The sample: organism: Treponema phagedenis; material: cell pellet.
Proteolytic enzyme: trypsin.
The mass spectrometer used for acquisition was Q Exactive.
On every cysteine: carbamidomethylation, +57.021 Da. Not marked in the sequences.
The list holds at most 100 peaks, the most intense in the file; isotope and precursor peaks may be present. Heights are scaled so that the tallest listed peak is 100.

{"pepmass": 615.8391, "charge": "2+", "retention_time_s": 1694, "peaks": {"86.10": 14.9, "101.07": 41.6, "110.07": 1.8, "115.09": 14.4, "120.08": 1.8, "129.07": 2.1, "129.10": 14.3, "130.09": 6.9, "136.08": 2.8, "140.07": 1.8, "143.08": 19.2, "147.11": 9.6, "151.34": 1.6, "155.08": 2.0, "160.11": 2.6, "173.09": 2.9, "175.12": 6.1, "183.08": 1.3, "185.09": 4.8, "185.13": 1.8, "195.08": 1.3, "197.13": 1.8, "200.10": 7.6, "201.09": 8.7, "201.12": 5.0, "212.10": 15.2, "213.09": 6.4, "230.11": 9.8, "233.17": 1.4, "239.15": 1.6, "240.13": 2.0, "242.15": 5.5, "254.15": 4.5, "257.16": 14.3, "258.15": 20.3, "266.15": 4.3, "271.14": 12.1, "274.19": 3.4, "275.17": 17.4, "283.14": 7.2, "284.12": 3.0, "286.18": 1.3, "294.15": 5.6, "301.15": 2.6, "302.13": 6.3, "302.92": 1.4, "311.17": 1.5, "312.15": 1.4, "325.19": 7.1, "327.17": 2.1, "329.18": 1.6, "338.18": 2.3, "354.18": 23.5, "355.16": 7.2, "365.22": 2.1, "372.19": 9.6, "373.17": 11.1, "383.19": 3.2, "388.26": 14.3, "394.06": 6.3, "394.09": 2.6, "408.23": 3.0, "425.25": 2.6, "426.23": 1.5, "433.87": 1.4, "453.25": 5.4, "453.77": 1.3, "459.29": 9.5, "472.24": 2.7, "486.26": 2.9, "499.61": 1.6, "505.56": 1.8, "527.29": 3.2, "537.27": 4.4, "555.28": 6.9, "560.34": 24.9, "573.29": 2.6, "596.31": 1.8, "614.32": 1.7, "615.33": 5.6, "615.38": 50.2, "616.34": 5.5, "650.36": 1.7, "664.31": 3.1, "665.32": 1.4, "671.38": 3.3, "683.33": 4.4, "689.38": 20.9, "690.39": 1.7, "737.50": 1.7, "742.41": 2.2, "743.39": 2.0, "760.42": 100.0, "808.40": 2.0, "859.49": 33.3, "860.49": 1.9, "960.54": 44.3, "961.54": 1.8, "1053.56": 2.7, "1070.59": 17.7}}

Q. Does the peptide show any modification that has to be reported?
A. Negative.

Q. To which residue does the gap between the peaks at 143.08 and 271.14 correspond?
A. The gap comes to 128.06. The residue that fits is glutamine (Q), residue mass 128.06.

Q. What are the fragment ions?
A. 147.11 = y_1 | 275.17 = y_2 | 388.26 = y_3 | 459.29 = y_4 | 560.34 = y_5 | 689.38 = y_6 | 760.42 = y_7 | 859.49 = y_8 | 960.54 = y_9 | 143.08 = b_2 | 271.14 = b_3 | 372.19 = b_4 | 129.10 = y_1-H2O | 130.09 = y_1-NH3 | 257.16 = y_2-H2O | 258.15 = y_2-NH3 | 671.38 = y_6-H2O | 742.41 = y_7-H2O | 743.39 = y_7-NH3 | 1070.59 = y_10-H2O | 354.18 = b_4-H2O | 355.16 = b_4-NH3 | 453.25 = b_5-H2O | 115.09 = a_2 | 155.08 = internal-TA-H2O | 173.09 = internal-TA | 183.08 = internal-AE-H2O | 185.13 = internal-AI | 200.10 = internal-AQ | 201.09 = internal-AE | 201.12 = internal-TV | 212.10 = internal-QT-H2O | 230.11 = internal-QT | 242.15 = internal-IQ | 283.14 = internal-AQT-H2O | 284.12 = internal-AET-H2O | 286.18 = internal-TAI | 301.15 = internal-AQT | 302.13 = internal-AET | 311.17 = internal-QTV-H2O | 329.18 = internal-QTV | 373.17 = internal-AETA | 86.10 = immonium L/I | 101.07 = immonium Q | 690.39 = y_6 isotope | 860.49 = y_8 isotope | 961.54 = y_9 isotope

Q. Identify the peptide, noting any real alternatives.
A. AAQTVAETAIQK, 0.99